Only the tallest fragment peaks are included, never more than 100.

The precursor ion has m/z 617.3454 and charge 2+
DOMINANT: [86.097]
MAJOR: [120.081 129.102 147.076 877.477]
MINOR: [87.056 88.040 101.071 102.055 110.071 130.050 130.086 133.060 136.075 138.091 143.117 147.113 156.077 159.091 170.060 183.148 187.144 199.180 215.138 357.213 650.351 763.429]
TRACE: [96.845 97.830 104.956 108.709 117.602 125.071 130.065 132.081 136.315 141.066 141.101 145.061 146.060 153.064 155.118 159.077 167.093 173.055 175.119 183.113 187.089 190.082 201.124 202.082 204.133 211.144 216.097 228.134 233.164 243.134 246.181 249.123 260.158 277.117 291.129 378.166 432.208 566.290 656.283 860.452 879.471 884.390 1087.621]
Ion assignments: y1 at 147.08; y2 at 260.16; y3 at 357.21; b6 at 650.35; b7 at 763.43; b8 at 877.48; b10 at 1087.62; y1-17 at 130.05; y2-17 at 243.13; b8-17 at 860.45; internal GT-18 at 141.07; internal GT at 159.08; internal PL-28 at 183.15; internal PL at 211.14; internal IN at 228.13; Imm-L/I at 86.10; Imm-N at 87.06; Imm-Q at 101.07; Imm-Y at 136.08
First choice: KGTSYIINPLQ
Confidence: 99%
Close rivals: none in contention
PTMs: none
Monoisotopic mass: 1232.6765 Da
Error: -0.2 ppm
Share of listed intensity explained: 54%
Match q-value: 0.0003
Protein match: Candidate alpha-L-fucosidase Glycoside hydrolase family 95 (Fjoh_3112, A5FF87)
Residues: 812-822

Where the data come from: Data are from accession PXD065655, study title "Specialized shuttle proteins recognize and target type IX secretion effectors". The sample derives from Flavobacterium johnsoniae. Experimental condition: strain: CJ1827 (streptomycin-resistant derivative of ATCC 17061); material: cell lysate; medium: Casitone Yeast Extract (CYE); extract: anti-GFP co-immunoprecipitation after DSSO cross-linking. Peptides were produced with trypsin as the protease. Tandem mass spectra were obtained on Q Exactive Plus. Charge deconvolution was applied to those fragments whose charge was readable.